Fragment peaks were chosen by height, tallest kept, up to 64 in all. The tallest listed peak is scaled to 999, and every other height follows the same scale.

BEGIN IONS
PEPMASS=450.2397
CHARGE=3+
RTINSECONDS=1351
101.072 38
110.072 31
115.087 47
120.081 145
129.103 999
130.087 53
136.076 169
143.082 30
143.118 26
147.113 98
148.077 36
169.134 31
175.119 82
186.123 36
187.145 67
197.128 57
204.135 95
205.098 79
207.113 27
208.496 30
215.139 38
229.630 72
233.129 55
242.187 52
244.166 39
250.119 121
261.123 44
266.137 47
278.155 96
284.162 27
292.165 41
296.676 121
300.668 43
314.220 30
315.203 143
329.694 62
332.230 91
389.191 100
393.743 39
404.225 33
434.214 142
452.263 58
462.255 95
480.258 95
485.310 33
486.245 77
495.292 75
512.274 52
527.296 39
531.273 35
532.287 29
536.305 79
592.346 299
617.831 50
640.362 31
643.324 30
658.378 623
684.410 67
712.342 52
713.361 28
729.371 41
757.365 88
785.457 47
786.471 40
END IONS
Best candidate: [+57.0215]-GYRPPEPYKGK (confidence 80%)
Neutral mass: 1347.697 Da
Peak identities: 129.103 y1-H2O; 130.087 y1-NH3; 136.076 Y immonium; 147.113 y1; 186.123 y2-H2O; 204.135 y2; 250.119 a2; 266.137 b4 2+; 296.676 y5 2+; 314.220 y3-H2O; 315.203 y3-NH3; 332.230 y3; 434.214 b3; 480.258 internal RPPE; 495.292 y4; 527.296 y9-H2O 2+; 531.273 b4; 536.305 y9 2+; 592.346 y5; 617.831 y10 2+; 729.371 a6; 757.365 b6

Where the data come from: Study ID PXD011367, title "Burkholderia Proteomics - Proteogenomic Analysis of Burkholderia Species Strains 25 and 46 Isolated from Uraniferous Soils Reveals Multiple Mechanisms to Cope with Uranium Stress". This one is from Burkholderia sp. H5.7(2011). The peptides come from proteins digested with trypsin. Analysis was carried out on Q Exactive.